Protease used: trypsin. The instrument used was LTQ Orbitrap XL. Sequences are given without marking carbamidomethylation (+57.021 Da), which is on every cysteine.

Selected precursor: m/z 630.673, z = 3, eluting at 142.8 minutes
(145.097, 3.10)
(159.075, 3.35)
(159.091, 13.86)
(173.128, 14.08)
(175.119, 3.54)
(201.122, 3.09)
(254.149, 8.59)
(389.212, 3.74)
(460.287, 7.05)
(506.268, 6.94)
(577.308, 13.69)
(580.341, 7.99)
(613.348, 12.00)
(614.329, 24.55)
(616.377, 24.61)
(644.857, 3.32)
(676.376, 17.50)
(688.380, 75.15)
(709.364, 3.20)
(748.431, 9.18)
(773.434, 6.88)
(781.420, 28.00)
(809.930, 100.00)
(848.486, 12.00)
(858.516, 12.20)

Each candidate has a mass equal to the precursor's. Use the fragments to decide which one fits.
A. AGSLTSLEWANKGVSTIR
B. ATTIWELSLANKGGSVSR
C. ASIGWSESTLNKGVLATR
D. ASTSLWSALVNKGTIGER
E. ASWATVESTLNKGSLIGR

Answer: C

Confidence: 99%
Assignments: 175.119 -> y1 | 460.287 -> y4 | 616.377 -> y6 | 858.516 -> y8 | 580.341 -> y11^2 | 644.857 -> y12^2 | 688.380 -> y13^2 | 781.420 -> y14^2 | 809.930 -> y15^2 | 159.075 -> b2 | 254.149 -> b3-18 | 173.128 -> internal SI-28 | 201.122 -> internal SI | 159.091 -> Imm-W